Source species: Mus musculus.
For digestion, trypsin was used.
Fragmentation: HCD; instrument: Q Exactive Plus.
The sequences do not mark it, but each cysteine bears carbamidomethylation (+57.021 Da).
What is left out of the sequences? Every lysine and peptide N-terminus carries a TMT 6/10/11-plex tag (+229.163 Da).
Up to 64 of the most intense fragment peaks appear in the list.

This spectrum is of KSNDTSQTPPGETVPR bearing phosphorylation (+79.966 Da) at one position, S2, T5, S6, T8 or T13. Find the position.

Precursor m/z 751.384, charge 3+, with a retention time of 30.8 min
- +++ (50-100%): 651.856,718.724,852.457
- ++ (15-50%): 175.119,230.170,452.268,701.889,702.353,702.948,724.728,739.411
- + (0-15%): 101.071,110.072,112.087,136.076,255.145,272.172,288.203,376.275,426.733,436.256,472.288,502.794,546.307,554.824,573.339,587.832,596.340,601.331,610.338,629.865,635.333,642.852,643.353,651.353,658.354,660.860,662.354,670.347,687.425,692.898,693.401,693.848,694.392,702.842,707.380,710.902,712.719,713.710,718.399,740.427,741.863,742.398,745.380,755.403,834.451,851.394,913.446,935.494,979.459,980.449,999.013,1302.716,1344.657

Fits T8, not S6: b6^2+ at 546.307 and b7^2+ at 610.338. T8 accounts for b5^2+ at 502.794, b6^2+ at 546.307 and b7^2+ at 610.338, which T5 cannot do. There is a fit between y8^2+ at 426.733, y7 at 755.403 and y8 at 852.457 and T8, and none between y8^2+ at 426.733, y7 at 755.403 and y8 at 852.457 and T13. The site is T8, that is, KSNDTSQT(+79.97)PPGETVPR.

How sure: 99%
Fragment assignments: {"175.119": "y1 +R", "272.172": "y2 +P", "472.288": "y4 +TV", "601.331": "y5 +E", "658.354": "y6 +G", "755.403": "y7 +P", "852.457": "y8 +P", "426.733": "y8^2+", "452.268": "b4^2+", "502.794": "b5^2+ +T", "546.307": "b6^2+ +S", "610.338": "b7^2+ +Q", "255.145": "y2-NH3", "834.451": "y8-H2O", "935.494": "y9-H3PO4", "1302.716": "b8-H3PO4", "651.856": "b8-H3PO4^2+", "718.724": "p-H3PO4^3+", "745.380": "p-H2O^3+", "101.071": "Q immonium", "112.087": "R-NH3 immonium", "230.170": "cleaved tag"}